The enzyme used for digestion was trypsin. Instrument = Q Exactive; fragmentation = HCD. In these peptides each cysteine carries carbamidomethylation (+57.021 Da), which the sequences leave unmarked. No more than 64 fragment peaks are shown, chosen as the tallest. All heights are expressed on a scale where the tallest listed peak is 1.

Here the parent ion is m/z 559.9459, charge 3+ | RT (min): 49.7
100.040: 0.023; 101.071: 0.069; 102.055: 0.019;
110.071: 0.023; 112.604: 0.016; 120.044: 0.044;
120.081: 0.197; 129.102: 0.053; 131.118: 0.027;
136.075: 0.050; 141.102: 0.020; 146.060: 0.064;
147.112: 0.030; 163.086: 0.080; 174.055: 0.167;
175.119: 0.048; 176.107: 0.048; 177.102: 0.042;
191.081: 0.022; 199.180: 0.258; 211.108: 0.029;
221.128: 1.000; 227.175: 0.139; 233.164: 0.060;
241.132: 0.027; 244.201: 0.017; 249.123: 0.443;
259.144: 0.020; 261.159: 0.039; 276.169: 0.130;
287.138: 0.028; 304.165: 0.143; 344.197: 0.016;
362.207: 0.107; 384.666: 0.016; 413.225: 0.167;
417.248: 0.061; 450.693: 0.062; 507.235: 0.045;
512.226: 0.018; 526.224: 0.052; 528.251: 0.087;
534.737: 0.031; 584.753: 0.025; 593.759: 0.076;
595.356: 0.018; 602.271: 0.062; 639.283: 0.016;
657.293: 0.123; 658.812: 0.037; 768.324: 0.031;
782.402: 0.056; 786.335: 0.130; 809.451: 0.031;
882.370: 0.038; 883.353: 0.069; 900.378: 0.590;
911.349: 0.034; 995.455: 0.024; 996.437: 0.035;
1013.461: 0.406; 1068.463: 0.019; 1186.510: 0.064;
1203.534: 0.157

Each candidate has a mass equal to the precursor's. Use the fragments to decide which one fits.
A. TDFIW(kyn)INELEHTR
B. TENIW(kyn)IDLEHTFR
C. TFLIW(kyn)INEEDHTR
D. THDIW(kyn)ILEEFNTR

It's C: TFLIW(kyn)INEEDHTR. Tally of matched b and y ions: 3 for A, 1 for B, 15 for C and 3 for D.

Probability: 0.90
Interpreted peaks: 221.128 (a2), 900.378 (y7), 249.123 (b2), 1013.461 (y8), 199.180 (int LI-CO), 120.081 (immonium F), 413.225 (y3), 1203.534 (y9), 304.165 (int IW(kyn)), 227.175 (int LI), 276.169 (y2), 786.335 (y6), 657.293 (y5), 362.207 (b3), 528.251 (y4), 593.759 (y9-NH3 2+), 883.353 (y7-NH3), 1186.510 (y9-NH3), 602.271 (y9 2+), 450.693 (y7 2+), 417.248 (int LIW(kyn)), 233.164 (int FL-CO), 175.119 (y1), 507.235 (y8 2+), 261.159 (int FL), 882.370 (y7-H2O), 658.812 (y10 2+), 996.437 (y8-NH3), 768.324 (y6-H2O), 995.455 (y8-H2O), 110.071 (immonium H), 102.055 (immonium E), 344.197 (b3-H2O), 639.283 (y5-H2O), 384.666 (y6-H2O 2+)